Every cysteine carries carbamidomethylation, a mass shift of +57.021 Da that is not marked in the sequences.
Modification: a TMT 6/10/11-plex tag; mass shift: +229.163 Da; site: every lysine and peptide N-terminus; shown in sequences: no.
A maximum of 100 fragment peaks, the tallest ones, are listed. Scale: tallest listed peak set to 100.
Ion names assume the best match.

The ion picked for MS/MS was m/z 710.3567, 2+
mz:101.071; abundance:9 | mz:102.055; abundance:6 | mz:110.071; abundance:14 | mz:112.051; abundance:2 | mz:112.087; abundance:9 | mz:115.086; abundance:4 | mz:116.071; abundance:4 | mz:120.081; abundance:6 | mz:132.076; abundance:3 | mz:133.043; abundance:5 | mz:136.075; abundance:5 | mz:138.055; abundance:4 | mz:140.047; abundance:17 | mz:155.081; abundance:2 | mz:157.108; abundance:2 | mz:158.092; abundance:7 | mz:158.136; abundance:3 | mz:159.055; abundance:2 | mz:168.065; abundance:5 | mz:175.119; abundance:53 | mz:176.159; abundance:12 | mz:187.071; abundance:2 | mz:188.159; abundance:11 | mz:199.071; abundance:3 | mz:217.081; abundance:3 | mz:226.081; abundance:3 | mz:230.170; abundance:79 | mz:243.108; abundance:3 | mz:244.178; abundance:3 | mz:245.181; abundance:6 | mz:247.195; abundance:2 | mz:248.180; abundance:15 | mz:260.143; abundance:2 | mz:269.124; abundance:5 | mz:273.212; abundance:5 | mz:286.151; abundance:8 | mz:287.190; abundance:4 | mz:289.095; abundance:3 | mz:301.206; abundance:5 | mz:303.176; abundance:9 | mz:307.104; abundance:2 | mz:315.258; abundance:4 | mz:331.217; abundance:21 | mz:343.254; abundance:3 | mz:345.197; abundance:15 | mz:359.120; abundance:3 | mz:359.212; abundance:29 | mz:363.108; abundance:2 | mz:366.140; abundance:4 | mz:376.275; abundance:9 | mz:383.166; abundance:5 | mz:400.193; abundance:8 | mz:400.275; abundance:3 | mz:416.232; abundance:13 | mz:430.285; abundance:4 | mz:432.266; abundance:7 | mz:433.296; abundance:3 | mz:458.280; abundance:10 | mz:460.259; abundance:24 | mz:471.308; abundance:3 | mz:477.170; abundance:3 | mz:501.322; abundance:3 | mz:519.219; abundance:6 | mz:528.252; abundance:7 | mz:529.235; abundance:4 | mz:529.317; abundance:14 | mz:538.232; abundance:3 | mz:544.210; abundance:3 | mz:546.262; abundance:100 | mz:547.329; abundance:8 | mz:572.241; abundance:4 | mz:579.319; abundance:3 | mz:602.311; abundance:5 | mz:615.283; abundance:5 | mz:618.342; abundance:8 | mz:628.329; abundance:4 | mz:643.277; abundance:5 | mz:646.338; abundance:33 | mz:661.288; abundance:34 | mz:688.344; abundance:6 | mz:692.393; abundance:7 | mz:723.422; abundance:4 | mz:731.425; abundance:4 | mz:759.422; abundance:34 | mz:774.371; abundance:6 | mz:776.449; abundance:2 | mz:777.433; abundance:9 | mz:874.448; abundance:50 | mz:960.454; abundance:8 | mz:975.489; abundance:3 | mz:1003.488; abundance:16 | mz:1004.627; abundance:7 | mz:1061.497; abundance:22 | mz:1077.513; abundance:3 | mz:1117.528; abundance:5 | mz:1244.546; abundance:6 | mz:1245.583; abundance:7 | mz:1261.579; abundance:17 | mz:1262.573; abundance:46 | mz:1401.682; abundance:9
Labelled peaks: 175.12: y1 +R | 303.18: y2 +Q | 546.26: y4 +EN | 661.29: y5 +N(+0.98) | 774.37: y6 +L | 960.45: y7 +W | 1061.50: y8 +T | 359.21: b1 +E | 460.26: b2 +T | 646.34: b3 +W | 759.42: b4 +L | 874.45: b5 +N(+0.98) | 1003.49: b6 +E | 1117.53: b7 +N | 1245.58: b8 +Q | 157.11: y1-H2O | 158.09: y1-NH3 | 286.15: y2-NH3 | 400.19: y3-NH3 | 528.25: y4-H2O | 529.24: y4-NH3 | 643.28: y5-H2O | 628.33: b3-H2O | 331.22: a1 | 432.27: a2 | 618.34: a3 | 731.43: a4 | 975.49: a6 | 243.11: int NQ | 359.12: int N(+0.98)EN | 101.07: imm(Q) | 102.06: imm(E) | 112.09: imm(R-NH3) | 230.17: cleaved tag
Putative peptide: ETWLN(+0.98)ENQR
How sure: 0.99
Other candidates: none found
Modifications: deamidation on N5 | Molecular formula: C58[13C]4H95N16[15N]O21 | Monoisotopic mass: 1418.6993 Da | Precursor mass error: -0.3 ppm | Share of listed intensity explained: 60% | Bond coverage: 8 of 8 | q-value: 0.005 | Protein match: Spectrin beta chain (NEMVEDRAFT_v1g165235, A7S1C0) | Residues: 404-412 | Protein's organism: Nematostella vectensis | Observed mass: 1418.699 Da | Order not shown by the fragments: none

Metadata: The analysed material came from Nematostella vectensis. The sample: material: decellularized mesoglea (extracellular matrix). The proteins underwent trypsin digestion. MS/MS acquired on Q Exactive.